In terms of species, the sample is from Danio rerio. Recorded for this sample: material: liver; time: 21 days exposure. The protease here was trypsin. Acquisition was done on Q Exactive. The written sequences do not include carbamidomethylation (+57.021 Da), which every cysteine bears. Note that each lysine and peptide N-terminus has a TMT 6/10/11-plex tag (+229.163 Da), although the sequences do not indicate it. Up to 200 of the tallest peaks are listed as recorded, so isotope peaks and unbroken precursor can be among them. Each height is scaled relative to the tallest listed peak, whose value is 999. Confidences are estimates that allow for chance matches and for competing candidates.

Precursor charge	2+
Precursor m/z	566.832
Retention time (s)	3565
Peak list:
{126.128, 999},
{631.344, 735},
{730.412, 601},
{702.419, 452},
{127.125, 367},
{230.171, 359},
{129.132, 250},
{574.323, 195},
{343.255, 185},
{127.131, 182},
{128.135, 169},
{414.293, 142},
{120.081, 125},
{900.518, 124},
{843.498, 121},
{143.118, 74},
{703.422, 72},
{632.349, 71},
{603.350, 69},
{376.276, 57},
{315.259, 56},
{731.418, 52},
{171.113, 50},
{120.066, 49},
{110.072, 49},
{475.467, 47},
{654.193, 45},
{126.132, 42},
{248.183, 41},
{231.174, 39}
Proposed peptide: LACGVIGIT, secure, 99%
Theoretical neutral mass: 1131.6525 Da; Explained intensity: 94%; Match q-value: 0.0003; Protein's organism: Danio rerio; Stretches of unproven order: none
Fragment ions: 120.066 [y_1]; 126.128 [reporter ion]; 126.132 [reporter ion]; 127.125 [reporter ion]; 127.131 [reporter ion]; 128.135 [reporter ion]; 129.132 [reporter ion]; 143.118 [internal IG-28]; 171.113 [internal IG]; 230.171 [intact tag]; 231.174 [intact tag iso1]; 315.259 [a_1]; 343.255 [b_1]; 414.293 [b_2]; 574.323 [b_3]; 603.350 [a_4]; 631.344 [b_4]; 632.349 [b_4 iso1]; 702.419 [a_5]; 703.422 [a_5 iso1]; 730.412 [b_5]; 731.418 [b_5 iso1]; 843.498 [b_6]; 900.518 [b_7]